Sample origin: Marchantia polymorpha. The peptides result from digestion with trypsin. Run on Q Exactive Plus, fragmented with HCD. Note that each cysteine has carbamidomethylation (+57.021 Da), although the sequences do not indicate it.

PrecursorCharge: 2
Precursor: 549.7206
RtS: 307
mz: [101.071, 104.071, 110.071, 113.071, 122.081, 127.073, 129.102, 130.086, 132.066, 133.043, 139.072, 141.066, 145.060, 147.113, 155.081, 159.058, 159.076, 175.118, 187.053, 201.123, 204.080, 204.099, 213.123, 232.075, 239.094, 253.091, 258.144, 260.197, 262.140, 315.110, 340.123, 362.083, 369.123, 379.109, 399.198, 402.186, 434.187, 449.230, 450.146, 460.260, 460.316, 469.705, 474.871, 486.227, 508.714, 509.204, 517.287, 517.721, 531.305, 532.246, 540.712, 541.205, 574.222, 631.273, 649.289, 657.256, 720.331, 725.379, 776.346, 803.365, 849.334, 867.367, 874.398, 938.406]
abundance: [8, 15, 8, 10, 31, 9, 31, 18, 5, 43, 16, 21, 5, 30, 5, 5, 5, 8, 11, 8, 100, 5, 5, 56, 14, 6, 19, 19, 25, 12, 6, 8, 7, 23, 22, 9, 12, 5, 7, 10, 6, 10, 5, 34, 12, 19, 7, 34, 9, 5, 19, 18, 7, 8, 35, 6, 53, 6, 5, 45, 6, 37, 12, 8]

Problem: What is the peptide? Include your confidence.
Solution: CAM(+15.99)AYSHDK 0.99

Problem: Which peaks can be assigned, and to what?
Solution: 110.071 (imm(H)), 129.102 (y1-H2O), 130.086 (y1-NH3), 133.043 (a1), 147.113 (y1), 204.080 (a2), 232.075 (b2), 253.091 (internal HD), 262.140 (y2), 315.110 (b3-CH4SO), 340.123 (internal SHD), 379.109 (b3), 399.198 (y3), 402.186 (y7-CH4SO++), 434.187 (y7++), 450.146 (b4), 469.705 (y8++), 486.227 (y4), 517.721 (prec-CH4SO++), 540.712 (prec-H2O++), 541.205 (prec-NH3++), 649.289 (y5), 720.331 (y6), 803.365 (y7-CH4SO), 867.367 (y7), 938.406 (y8)

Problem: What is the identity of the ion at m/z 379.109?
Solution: m/z 379.109 represents b3, namely the first 3 residues (CAM), charge 1+.

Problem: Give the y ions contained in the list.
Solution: y1, y2, y3, y4, y5, y6, y7 and y8.

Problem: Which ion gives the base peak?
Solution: m/z 204.080 is labelled a2, which refers to the first 2 residues (CA), charge 1+, minus CO.

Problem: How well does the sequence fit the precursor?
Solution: We calculate m/z 549.7208, so the error is -0.3 ppm.